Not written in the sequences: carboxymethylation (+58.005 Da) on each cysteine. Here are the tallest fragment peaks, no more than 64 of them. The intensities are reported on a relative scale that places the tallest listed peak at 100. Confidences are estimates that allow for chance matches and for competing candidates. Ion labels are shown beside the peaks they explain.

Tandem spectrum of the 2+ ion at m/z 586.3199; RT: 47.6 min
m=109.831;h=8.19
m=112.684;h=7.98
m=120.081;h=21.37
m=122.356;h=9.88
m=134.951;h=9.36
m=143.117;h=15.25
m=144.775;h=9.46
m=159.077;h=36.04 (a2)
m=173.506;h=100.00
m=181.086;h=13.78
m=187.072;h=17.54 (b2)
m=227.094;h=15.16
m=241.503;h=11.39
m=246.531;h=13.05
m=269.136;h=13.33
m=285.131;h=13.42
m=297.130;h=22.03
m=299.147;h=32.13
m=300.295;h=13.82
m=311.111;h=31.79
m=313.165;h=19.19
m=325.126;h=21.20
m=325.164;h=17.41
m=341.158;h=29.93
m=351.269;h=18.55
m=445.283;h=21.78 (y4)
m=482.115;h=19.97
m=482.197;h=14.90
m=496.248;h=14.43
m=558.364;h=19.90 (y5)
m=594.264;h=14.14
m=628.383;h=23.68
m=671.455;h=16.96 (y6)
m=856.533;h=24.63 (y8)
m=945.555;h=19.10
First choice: DAEGQLLGLQK [99%]
Modifications: none | Calculated monoisotopic mass: 1170.6245 Da | Precursor mass error: +0.7 ppm | Explained intensity: 19% | Cleavages seen: 5 of 10 | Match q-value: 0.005 | From protein: LMNB (MEDL_6454, A0A8S3Q6R0) | Residues: 148-158 | Taxon: Mytilus edulis | Neutral mass: 1170.625 Da | Order taken from the database: D1-A2, G4-Q5, G8-K11

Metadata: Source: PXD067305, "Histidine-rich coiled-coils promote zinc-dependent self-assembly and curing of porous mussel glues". Sampled organism(s): Mytilus edulis. Cleavage enzyme: trypsin. Which instrument? Orbitrap Fusion.